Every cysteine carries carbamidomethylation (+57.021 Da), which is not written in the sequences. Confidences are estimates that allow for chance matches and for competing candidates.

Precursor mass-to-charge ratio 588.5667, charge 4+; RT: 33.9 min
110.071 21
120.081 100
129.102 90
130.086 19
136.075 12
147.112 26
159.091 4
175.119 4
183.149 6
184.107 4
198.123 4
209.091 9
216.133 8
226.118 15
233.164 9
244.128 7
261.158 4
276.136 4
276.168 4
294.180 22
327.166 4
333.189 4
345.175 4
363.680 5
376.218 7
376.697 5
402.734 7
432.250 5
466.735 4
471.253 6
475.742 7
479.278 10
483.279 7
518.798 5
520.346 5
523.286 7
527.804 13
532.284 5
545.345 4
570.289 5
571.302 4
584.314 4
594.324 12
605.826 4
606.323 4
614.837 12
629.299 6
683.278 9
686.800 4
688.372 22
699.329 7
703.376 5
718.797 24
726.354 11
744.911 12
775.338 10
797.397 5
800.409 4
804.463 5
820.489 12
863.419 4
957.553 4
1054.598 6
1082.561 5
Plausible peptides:
  DKSKEFQLFSSPHGKDLLFK | 99%
Modifications: none
Calculated mass: 2350.2321 Da
Precursor error: +2.4 ppm
Explained intensity: 67%
Bonds covered: 10 of 19
Protein's organism: Homo sapiens
Observed mass: 2350.238 Da
Order not fixed by the main ion series: D1-K2, S3-Q7, G14-D16
Peaks accounted for:
110.071 21 immonium H
120.081 100 immonium F
129.102 90 y1-18
130.086 19 y1-17
136.075 12 none
147.112 26 y1
159.091 4 none
175.119 4 none
183.149 6 none
184.107 4 none
198.123 4 none
209.091 9 none
216.133 8 a2
226.118 15 b2-18
233.164 9 LF-28 internal
244.128 7 b2
261.158 4 LF internal
276.136 4 FQ internal
276.168 4 y2-18
294.180 22 y2
327.166 4 SKE-18 internal
333.189 4 none
345.175 4 SKE internal
363.680 5 none
376.218 7 none
376.697 5 none
402.734 7 none
432.250 5 none
466.735 4 none
471.253 6 none
475.742 7 none
479.278 10 y8^2+
483.279 7 none
518.798 5 y9-18^2+
520.346 5 y4
523.286 7 none
527.804 13 y9^2+
532.284 5 none
545.345 4 none
570.289 5 b5-18
571.302 4 none
584.314 4 none
594.324 12 none
605.826 4 y11-18^2+
606.323 4 y11-17^2+
614.837 12 y11^2+
629.299 6 none
683.278 9 none
686.800 4 none
688.372 22 y12^2+
699.329 7 none
703.376 5 y18^3+
718.797 24 none
726.354 11 none
744.911 12 y13^2+
775.338 10 none
797.397 5 none
800.409 4 none
804.463 5 none
820.489 12 y7
863.419 4 b7
957.553 4 y8
1054.598 6 y9
1082.561 5 none

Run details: Biological source: Homo sapiens. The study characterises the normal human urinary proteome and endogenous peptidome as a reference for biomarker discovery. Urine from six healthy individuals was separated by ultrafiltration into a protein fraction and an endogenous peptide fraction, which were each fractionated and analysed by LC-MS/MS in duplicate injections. Recorded for this sample: material: urine; clinical group: healthy; extract: protein fraction (ultrafiltration retentate, digested); fraction: fraction 7-9; method: LC-MS/MS, Q Exactive. Peptides were fragmented with HCD.